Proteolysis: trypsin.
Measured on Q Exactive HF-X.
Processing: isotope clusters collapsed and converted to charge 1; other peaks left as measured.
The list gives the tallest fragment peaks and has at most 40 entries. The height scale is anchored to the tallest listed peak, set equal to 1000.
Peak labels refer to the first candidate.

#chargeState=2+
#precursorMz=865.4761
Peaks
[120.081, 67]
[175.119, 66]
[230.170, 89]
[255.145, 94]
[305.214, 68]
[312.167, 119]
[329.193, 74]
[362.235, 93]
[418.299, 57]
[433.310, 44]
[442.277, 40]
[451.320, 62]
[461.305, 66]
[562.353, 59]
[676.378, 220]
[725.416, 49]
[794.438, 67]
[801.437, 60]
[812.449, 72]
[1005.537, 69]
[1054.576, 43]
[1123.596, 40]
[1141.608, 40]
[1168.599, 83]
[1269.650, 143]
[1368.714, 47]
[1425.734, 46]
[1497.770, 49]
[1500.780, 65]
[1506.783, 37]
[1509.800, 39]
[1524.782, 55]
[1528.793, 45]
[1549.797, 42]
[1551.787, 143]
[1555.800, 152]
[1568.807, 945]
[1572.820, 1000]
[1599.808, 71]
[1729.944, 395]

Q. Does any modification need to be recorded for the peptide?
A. Yes, it has a TMTpro tag on the N-terminus.

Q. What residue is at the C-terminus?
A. Arginine (R).

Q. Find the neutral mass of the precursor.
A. Neutral mass = 2 × (m/z − 1.00728) = 1728.938 Da.

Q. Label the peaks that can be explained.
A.
m/z 175.12: y1
m/z 329.19: y3
m/z 442.28: y4
m/z 676.38: y6
m/z 1005.54: y9
m/z 1168.60: y10
m/z 1269.65: y11
m/z 1368.71: y12
m/z 362.24: b1
m/z 461.31: b2
m/z 562.35: b3
m/z 725.42: b4
m/z 812.45: b5
m/z 1054.58: b7
m/z 1141.61: b8
m/z 255.15: y2-17
m/z 312.17: y3-17
m/z 794.44: b5-18
m/z 1123.60: b8-18
m/z 433.31: a2
m/z 1729.94: parent
m/z 120.08: imm. F
m/z 305.21: intact tag

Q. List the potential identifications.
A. (tmtpro)-GVTYSLESFLGPR
Match probability: 99%

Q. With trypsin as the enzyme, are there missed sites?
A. No, none.

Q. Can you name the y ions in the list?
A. y1, y3, y4, y6, y9, y10, y11 and y12.

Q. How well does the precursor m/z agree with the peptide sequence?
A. The expected m/z is 865.4758, making the error +0.3 ppm.

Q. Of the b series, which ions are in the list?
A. b1, b2, b3, b4, b5, b7 and b8.